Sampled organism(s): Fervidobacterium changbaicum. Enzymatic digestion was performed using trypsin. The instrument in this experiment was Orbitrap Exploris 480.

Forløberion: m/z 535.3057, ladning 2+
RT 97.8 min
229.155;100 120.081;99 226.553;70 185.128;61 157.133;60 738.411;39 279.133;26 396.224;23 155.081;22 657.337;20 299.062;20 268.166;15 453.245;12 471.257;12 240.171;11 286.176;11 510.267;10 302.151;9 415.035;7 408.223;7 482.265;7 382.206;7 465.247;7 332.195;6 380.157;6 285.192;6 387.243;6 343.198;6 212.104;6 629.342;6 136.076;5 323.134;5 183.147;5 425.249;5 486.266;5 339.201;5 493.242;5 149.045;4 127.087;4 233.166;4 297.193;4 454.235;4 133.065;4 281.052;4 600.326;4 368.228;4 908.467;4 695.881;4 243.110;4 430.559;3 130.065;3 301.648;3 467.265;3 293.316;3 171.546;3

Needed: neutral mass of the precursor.
Using (m/z − 1.00728) × 2, the mass is 1068.597 Da.

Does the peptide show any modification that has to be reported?
No.

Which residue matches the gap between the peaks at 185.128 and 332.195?
The match is phenylalanine (F): gap 147.067, residue mass 147.068.

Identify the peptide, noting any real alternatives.
1) AIFPGIQGGPL - very high

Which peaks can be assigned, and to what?
- y2, 229.16
- y3, 286.18
- y4, 343.20
- y5, 471.26
- y8, 738.41
- b2, 185.13
- b3, 332.20
- b5, 486.27
- y3-H2O, 268.17
- y5-NH3, 454.24
- a2, 157.13
- internal-PG-CO, 127.09
- internal-PG, 155.08
- internal-GGP, 212.10
- internal-QGG, 243.11
- internal-FPG, 302.15
- internal-PGIQ, 396.22
- internal-PGIQG, 453.25
- internal-PGIQGG, 510.27
- immonium F, 120.08